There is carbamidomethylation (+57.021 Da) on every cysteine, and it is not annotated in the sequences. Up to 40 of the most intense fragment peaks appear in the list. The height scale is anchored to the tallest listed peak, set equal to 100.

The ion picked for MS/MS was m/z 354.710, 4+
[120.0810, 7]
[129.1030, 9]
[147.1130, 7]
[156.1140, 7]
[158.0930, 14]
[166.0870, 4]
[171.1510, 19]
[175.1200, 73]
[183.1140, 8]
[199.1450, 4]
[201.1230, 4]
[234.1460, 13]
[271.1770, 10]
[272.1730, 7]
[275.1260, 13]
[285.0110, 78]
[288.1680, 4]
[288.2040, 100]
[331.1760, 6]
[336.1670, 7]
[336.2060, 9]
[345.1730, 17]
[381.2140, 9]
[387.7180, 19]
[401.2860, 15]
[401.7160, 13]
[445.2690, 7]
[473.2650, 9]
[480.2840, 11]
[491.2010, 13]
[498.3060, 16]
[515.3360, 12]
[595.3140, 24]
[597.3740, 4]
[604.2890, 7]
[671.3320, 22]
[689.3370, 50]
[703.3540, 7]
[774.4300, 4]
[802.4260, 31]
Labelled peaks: 175.1200 y1 +R | 288.2040 y2 +L | 401.2860 y3 +I | 515.3360 y4 +N | 199.1450 b2 +VV | 336.2060 b3 +H | 473.2650 b4 +H | 689.3370 b6 +SE | 345.1730 b6^2 | 802.4260 b7 +I | 401.7160 b7^2 | 158.0930 y1-NH3 | 271.1770 y2-NH3 | 498.3060 y4-NH3 | 597.3740 y5-NH3 | 671.3320 b6-H2O | 336.1670 b6-H2O^2 | 171.1510 a2 | 445.2690 a4 | 774.4300 a7 | 275.1260 internal-HH | 491.2010 internal-HHSE
Top candidate: VVHHSEIVNILR
Estimated probability: 99%
Calculated mass: 1414.8045 Da
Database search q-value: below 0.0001
Precursor neutral mass: 1414.811 Da

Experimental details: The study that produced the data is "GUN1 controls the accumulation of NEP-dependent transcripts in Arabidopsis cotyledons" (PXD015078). The biological source of the sample is Arabidopsis thaliana. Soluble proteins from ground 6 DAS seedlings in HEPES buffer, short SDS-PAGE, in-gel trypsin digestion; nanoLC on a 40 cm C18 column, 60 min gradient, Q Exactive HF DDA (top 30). The digestion used trypsin.